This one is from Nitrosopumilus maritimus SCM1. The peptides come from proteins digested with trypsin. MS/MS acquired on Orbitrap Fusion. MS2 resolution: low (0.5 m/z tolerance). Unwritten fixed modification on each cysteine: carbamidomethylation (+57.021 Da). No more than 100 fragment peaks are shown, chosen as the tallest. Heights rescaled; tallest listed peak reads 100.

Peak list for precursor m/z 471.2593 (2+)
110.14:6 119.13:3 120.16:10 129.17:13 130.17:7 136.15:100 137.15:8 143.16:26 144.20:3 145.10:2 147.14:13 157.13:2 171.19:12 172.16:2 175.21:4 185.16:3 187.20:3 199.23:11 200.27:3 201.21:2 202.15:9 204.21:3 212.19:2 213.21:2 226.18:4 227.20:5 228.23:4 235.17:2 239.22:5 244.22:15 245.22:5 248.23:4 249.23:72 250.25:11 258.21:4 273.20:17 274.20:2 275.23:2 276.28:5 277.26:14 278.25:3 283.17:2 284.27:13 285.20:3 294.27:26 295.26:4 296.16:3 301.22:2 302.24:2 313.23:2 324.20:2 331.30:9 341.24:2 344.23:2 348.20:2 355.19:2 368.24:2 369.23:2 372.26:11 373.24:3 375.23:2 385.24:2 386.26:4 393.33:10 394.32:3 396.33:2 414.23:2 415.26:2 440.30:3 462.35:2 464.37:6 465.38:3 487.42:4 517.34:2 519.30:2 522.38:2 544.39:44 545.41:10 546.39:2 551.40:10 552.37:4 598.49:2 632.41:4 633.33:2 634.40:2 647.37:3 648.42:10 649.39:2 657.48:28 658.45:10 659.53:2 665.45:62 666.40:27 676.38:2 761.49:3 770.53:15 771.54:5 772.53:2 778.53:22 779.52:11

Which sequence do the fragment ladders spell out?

With a charge of 2+, the precursor at m/z 471.2593 amounts to 940.504 Da as a neutral molecule.

y series read C-terminus first; origin at water plus a proton (19.018):
y1 147.14: +128.12 = K/Q
y2 294.27: +147.13 = F
y3 393.33: +99.06 = V
y4 464.37: +71.04 = A
y5 551.40: +87.03 = S
y6 665.45: +114.05 = N
y7 778.53: +113.08 = L/I
Remainder from the last y ion to MH+: 162.98 = Y

The b series goes from the N-terminus, and its starting value is a proton (1.007):
b2 277.26: +276.25 = a gap that may be E + F, or E + M(+15.99), or L/I + Y (this step gives no order)
b? 648.42: +371.16 = a gap (residues unknown)
The gap from the last b ion to the whole peptide (MH+, less water) is 275.08, which corresponds to a gap that may be C(+57.02) + D, or F + K/Q, or K/Q + M(+15.99) (this step gives no order)

Matched to YLNSAVFK, 940.502 Da calc. The steps do not tell L from I or K from Q, so the letters chosen there are not shown by the ladders.

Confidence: 0.99
Peaks accounted for: 120.16 imm F; 129.17 y1-H2O; 147.14 y1; 249.23 a2; 277.26 b2; 294.27 y2; 393.33 y3; 394.32 y3 13C; 464.37 y4; 551.40 y5; 552.37 y5 13C; 647.37 y6-H2O; 648.42 b6; 649.39 b6 13C; 665.45 y6; 666.40 y6 13C; 761.49 y7-NH3; 778.53 y7; 779.52 y7 13C